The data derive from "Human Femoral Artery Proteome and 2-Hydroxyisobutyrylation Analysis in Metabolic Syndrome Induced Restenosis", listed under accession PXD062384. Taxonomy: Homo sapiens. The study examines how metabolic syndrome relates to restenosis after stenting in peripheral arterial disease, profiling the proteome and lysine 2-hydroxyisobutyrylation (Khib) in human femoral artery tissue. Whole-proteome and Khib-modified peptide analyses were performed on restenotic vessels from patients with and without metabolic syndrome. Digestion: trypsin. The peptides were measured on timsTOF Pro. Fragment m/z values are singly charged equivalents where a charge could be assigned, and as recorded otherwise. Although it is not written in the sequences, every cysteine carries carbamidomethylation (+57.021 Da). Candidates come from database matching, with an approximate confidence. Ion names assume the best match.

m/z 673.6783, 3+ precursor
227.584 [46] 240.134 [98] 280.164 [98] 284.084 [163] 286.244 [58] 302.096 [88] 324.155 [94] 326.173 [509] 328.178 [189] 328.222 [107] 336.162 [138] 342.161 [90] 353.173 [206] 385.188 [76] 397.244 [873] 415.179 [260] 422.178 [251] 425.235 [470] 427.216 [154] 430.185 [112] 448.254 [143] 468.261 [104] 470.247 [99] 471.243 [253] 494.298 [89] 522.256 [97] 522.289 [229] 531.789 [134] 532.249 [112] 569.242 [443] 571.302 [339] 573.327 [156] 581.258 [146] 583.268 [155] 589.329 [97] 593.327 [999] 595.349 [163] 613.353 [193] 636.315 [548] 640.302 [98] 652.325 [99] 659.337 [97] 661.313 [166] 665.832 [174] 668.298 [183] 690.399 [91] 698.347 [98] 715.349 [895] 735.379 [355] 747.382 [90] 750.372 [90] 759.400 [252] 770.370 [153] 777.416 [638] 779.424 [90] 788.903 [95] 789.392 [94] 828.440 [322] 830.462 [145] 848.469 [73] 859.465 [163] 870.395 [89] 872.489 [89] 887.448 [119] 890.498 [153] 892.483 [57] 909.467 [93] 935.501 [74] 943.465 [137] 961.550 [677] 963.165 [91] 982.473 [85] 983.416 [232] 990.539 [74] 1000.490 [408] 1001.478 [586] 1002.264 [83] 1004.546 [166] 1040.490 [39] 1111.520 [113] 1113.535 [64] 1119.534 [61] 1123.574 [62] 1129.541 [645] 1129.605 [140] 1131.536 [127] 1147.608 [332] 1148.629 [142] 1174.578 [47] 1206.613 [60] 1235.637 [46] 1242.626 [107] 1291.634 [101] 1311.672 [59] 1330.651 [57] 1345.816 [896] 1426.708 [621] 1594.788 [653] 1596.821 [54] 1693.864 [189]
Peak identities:
470.247 → y3
571.302 → y4
715.349 → y6
828.440 → y7
943.465 → y8
1000.490 → y9
1129.541 → y10
1242.626 → y11
1426.708 → y13
1594.788 → y15
1693.864 → y16
326.173 → b3
425.235 → b4
522.289 → b5
593.327 → b6
777.416 → b8
890.498 → b9
982.473 → y9-H2O
1111.520 → y10-H2O
788.903 → y15-H2O^2
789.392 → y15-NH3^2
759.400 → b8-H2O
872.489 → b9-H2O
397.244 → a4
494.298 → a5
Assignment: PLDVPAPSLEGDLGSTHWK - 99%
Error: +1.1 ppm; Explained intensity: 44%; Species: Homo sapiens; Measured neutral mass: 2018.013 Da